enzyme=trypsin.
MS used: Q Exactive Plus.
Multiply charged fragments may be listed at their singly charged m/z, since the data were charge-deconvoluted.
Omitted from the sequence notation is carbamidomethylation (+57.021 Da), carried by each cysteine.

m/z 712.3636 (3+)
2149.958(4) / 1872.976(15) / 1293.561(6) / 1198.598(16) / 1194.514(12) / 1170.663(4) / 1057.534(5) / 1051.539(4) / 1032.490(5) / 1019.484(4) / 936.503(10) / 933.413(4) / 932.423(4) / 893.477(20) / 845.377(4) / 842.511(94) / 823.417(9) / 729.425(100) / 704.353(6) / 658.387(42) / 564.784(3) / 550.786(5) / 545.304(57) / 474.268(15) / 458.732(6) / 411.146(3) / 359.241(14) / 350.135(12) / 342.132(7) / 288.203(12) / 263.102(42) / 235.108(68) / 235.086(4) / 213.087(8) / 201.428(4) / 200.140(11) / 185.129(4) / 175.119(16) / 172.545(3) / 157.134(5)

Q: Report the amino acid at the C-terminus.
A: Arginine [R].

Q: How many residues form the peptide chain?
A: 19 residues long.

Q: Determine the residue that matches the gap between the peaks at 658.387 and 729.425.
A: The separation is 71.038, consistent with alanine (A) at residue mass 71.037.

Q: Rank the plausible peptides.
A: DFSPDEFKNNVLALADIAR (prob. 99%)

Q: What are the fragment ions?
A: y7 729.43, y8 842.51, a2 235.11, y5 545.30, y6 658.39, b2 263.10, y16²⁺ 893.48, y1 175.12, y4 474.27, y17 1872.98, y3 359.24, b10 1194.51, b3 350.14, internal PD 213.09, internal PDE 342.13, b11 1293.56, internal LA-CO 157.13, internal LA 185.13

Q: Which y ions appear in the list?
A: y1, y3, y4, y5, y6, y7, y8, y16 and y17.

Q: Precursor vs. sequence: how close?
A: Error in ppm: -0.2 (calculated m/z 712.3638).